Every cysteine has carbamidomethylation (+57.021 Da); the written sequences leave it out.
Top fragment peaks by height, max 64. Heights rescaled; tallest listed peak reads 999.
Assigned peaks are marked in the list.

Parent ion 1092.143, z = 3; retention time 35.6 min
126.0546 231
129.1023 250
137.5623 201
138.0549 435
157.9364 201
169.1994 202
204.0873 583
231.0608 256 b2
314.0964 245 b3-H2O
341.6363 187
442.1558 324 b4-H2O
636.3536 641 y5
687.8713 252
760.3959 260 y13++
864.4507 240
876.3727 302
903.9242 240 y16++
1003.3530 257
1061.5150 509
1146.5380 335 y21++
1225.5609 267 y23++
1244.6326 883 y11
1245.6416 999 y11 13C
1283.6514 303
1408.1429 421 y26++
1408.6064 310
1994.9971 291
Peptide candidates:
1) DDTQYSDGTGN[+0.9840]PDTGDDFKPAPDIDHLNPR 0.75
2) something unlisted 0.25
Precursor neutral mass: 3273.407 Da

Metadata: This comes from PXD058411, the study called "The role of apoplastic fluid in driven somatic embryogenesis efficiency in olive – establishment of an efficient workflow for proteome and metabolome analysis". In terms of species, the sample is from Olea europaea subsp. europaea. Conditioned medium centrifuged, filtered (0.45/0.22 µm), lyophilized, TCA/acetone precipitated (or loaded directly), S-Trap trypsin digestion, C18 StageTip cleanup; nanoLC on 50 cm C18, 90 min gradient, Orbitrap Exploris 240 positive DDA top20 HCD. The sample: strain: cultivar Galega vulgar, embryogenic line; material: conditioned culture medium (secretome). Enzyme: trypsin. The spectra were recorded on Orbitrap Exploris 240.